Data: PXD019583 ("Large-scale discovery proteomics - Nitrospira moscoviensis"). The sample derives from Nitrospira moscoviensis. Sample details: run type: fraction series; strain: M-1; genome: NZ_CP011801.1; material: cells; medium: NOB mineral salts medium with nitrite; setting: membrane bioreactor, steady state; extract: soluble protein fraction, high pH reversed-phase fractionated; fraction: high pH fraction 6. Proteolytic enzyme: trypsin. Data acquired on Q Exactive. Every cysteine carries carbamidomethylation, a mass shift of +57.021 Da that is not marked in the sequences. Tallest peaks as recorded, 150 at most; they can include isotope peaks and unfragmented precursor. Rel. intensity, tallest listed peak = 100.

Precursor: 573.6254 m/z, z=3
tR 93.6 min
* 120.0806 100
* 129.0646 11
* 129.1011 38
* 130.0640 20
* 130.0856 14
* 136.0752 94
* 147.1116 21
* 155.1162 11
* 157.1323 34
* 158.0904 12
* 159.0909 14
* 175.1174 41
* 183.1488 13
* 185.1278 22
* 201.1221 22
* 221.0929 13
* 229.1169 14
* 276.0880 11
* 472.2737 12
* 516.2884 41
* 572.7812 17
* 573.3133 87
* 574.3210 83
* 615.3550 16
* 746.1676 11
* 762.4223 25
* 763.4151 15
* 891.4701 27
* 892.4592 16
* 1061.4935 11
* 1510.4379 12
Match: ALTNDDVVEFVNNLR
Confidence in the match: highly likely
Modified residues: none
Elemental formula: C74H119N21O26
Calculated mass: 1717.8635 Da
Intensity explained: 40%
Backbone bonds with an ion: 6 of 14
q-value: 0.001
Source protein: Putative Type IV pilus biogenesis protein PilN (NITMOv2_1243, A0A0K2G9M4)
Protein's organism: Nitrospira moscoviensis
Observed mass: 1717.854 Da
Order not shown by the fragments: A1-L2, T3-V8, N12-L14
Fragment matches: 175.1174 [y1] | 516.2884 [y4] | 615.3550 [y5] | 762.4223 [y6] | 891.4701 [y7] | 185.1278 [b2] | 158.0904 [y1-NH3] | 157.1323 [a2] | 201.1221 [VE-CO internal] | 229.1169 [VE internal] | 120.0806 [imm. F]